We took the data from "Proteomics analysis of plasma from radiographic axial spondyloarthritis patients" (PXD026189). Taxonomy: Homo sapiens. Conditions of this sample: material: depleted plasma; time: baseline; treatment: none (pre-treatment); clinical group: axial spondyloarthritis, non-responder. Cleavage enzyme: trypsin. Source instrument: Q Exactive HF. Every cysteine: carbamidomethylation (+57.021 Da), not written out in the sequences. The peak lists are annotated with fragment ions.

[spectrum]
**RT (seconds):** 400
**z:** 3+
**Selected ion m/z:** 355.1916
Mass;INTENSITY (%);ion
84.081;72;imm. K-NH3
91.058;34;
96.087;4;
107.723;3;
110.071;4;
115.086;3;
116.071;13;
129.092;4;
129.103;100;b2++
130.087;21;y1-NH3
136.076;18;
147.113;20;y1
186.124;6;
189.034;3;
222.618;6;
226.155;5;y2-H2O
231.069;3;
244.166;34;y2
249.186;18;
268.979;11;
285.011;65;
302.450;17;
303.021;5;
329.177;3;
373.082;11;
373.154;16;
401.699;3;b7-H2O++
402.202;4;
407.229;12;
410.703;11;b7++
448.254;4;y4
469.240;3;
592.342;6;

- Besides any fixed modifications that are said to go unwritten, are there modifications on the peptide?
  Yes, oxidation on M3.

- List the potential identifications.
  KKM[+15.9949]DPGFPK, probability 0.99

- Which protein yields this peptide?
  72 kDa type IV collagenase (MMP2, P08253), residues 596 to 604.